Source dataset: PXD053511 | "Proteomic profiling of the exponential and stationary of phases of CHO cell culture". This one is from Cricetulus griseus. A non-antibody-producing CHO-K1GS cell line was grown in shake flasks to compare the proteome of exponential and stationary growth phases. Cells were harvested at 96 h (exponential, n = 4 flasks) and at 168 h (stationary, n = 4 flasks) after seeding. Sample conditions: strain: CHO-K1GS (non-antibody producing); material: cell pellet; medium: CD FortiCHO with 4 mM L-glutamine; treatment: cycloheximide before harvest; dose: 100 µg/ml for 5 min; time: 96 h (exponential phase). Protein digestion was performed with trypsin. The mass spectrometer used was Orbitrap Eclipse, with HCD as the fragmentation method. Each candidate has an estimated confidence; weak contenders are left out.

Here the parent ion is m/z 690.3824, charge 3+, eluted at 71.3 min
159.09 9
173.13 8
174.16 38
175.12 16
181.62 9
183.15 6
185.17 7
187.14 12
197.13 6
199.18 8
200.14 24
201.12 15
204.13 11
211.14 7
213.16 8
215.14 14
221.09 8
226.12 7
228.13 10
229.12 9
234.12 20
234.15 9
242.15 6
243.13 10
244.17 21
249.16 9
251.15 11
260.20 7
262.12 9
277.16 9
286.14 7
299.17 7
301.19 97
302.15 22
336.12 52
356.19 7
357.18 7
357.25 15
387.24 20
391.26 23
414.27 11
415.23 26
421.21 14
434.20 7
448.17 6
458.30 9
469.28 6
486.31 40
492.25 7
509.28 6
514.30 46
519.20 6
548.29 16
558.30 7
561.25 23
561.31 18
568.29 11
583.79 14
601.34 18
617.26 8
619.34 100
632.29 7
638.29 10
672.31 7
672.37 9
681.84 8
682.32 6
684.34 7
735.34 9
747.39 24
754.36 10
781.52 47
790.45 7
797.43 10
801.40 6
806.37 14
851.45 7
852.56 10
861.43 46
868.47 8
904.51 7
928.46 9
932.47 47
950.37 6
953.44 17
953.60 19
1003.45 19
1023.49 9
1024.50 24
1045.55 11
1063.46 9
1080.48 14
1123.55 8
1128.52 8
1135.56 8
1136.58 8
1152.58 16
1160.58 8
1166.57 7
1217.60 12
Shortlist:
1) NFTKPQDGDITAPLITPLK (probable, 90%)
Mods: none | Formula: C94H153N23O29 | Calculated mass: 2068.1205 Da | Mass error: +2.4 ppm | Share of listed intensity explained: 12%
Assignments: [(260.20, "y2"), (357.25, "y3"), (458.30, "y4"), (781.52, "y7"), (391.26, "y7^2+"), (852.56, "y8"), (953.60, "y9"), (904.51, "y17^2+"), (262.12, "b2"), (1003.45, "b9"), (234.12, "a2")]
Probably mixed in: YGDLANWM[Oxidation]IPGK [z=2] - y2 204.13, b2 221.09, y3 301.19, b3 336.12, y4 414.27, y5 561.31, y6 747.39, y7 861.43, y8 932.47, y9 1045.55, b9 1080.48, y10 1160.58, y11 1217.60